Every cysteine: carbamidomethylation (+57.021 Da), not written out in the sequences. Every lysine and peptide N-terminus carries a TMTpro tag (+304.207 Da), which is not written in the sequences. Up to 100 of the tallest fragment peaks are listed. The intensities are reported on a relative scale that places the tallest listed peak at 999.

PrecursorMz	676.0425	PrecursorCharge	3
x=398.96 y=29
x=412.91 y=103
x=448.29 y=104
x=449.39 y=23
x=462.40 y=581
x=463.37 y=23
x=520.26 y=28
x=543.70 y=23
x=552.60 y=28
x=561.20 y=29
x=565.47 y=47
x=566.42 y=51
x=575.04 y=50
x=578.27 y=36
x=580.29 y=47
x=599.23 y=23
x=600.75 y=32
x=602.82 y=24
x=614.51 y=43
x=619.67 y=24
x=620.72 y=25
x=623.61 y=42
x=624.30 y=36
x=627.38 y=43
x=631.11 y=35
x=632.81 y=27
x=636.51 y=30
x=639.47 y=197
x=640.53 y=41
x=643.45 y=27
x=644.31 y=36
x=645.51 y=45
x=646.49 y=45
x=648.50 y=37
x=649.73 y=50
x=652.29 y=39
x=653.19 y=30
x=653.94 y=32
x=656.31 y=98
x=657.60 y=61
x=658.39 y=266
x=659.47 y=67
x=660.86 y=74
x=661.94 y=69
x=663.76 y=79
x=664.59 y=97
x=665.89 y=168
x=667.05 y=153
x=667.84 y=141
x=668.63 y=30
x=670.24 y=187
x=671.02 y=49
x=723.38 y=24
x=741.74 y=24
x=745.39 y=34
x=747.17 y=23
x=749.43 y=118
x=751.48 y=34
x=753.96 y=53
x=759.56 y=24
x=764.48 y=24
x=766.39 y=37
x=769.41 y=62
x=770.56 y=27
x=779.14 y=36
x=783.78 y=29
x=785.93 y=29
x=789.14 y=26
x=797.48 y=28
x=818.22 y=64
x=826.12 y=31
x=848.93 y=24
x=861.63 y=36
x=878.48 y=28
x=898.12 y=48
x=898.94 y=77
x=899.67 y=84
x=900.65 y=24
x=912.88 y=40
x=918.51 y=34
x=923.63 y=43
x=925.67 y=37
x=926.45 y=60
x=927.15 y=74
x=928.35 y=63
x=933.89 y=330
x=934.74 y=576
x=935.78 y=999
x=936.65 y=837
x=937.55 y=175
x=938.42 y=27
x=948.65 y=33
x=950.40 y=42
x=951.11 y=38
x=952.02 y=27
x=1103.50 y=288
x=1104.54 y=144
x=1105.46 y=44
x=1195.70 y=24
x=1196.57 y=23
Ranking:
- SKVPQETQSGGGSR (0.99)
Modifications: only the fixed ones | Bond coverage: 5 of 13 | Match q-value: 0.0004 | Protein: Latent-transforming growth factor beta-binding protein 1 (LTBP1, Q14766) | Position in protein: 141-154 | Protein's organism: Homo sapiens | Residues whose order the peaks leave open: S1-K2, P4-Q5, T7-Q8, S9-R14
Assigned peaks: [(462.40, "b3++"), (1103.50, "y11"), (639.47, "b6++"), (670.24, "p-H2O+++"), (1104.54, "y11 iso1"), (749.43, "y8"), (412.91, "b2++"), (923.63, "b3"), (878.48, "y9"), (520.26, "y6")]

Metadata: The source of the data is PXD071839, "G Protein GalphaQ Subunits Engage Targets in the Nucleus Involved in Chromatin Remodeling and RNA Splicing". Sample: Homo sapiens. Recorded for this sample: strain: HEK293A; material: cells; extract: streptavidin pulldown of biotinylated proteins; multiplexed conditions: Galphaq(Q209L)-TurboID, Galphaq(wild type)-TurboID, TurboID-CaaX control. The proteins were cleaved with trypsin. Instrument used: Orbitrap Fusion. Fragmentation used: CID. Fragment masses are of low resolution, good to about 0.5 m/z.